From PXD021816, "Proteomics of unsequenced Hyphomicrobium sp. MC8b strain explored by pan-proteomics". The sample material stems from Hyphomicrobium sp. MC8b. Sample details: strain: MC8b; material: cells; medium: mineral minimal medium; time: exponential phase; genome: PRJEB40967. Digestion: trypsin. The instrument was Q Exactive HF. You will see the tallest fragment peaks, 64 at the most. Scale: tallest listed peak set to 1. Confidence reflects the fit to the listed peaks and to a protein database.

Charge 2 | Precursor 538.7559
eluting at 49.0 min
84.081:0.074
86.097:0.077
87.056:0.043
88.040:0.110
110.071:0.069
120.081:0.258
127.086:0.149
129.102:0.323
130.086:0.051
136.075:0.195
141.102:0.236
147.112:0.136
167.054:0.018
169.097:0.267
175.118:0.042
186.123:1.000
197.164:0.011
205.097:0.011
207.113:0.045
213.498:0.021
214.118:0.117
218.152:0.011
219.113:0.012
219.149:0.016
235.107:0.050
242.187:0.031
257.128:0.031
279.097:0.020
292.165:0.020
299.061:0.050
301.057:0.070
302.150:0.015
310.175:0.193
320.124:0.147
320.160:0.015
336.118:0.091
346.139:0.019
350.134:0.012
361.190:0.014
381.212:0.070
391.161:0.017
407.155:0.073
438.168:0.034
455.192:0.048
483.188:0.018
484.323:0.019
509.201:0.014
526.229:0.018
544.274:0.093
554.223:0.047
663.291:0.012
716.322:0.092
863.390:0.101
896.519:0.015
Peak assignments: 147.112 = y1 | 310.175 = y2 | 381.212 = y3 | 544.274 = y4 | 716.322 = y6 | 863.390 = y7 | 214.118 = b2 | 361.190 = b3 | 129.102 = y1-H2O | 130.086 = y1-NH3 | 292.165 = y2-H2O | 87.056 = a1 | 186.123 = a2 | 205.097 = internal-FG | 207.113 = internal-YA-CO | 235.107 = internal-YA | 279.097 = internal-DY | 320.124 = internal-FGD | 336.118 = internal-GDY | 350.134 = internal-DYA | 407.155 = internal-GDYA | 483.188 = internal-FGDY | 84.081 = imm(K-NH3) | 88.040 = imm(D) | 120.081 = imm(F) | 136.075 = imm(Y)
Candidates, best first: {"NVFGDYAYK": "high"}
Modifications: none
Theoretical neutral mass: 1075.4975 Da
Mass error: -0.2 ppm
Intensity explained: 71%
Bonds covered: 6 of 8
Residues the ladder does not order: N1-V2, G4-D5